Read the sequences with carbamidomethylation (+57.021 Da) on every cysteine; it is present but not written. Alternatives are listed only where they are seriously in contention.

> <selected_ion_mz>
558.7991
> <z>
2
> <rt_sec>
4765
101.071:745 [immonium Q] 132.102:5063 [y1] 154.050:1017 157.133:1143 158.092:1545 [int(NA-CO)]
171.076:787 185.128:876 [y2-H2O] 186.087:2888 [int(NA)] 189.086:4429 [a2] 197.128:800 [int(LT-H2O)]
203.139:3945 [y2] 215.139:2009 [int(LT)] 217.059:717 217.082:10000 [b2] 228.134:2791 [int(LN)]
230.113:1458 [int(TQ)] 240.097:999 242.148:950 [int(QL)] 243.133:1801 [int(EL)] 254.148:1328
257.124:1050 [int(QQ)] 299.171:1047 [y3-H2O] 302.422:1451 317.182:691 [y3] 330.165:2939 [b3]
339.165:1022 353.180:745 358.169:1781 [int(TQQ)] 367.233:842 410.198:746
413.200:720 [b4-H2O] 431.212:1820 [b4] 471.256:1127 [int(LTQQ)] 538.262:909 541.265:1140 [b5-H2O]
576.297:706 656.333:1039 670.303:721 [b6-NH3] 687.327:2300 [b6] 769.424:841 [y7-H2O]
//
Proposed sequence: SELTQQLNAL
Confidence: 99%
Modified residues: none; Elemental formula: C47H81N13O18; Theoretical neutral mass: 1115.5823 Da; Mass error: +1.2 ppm; Matched intensity: 80%; Bonds covered: 7 of 9; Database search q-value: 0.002; Protein: Apolipoprotein A-IV (APOA4, P06727); Position in protein: 52-61; Peptide ends: one end was not made by the enzyme

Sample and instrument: Organism(s): Homo sapiens. Sample conditions: material: synovial fluid; clinical group: knee osteoarthritis. The digestion used trypsin. Note that the data were acquired on Q Exactive HF-X with HCD fragmentation.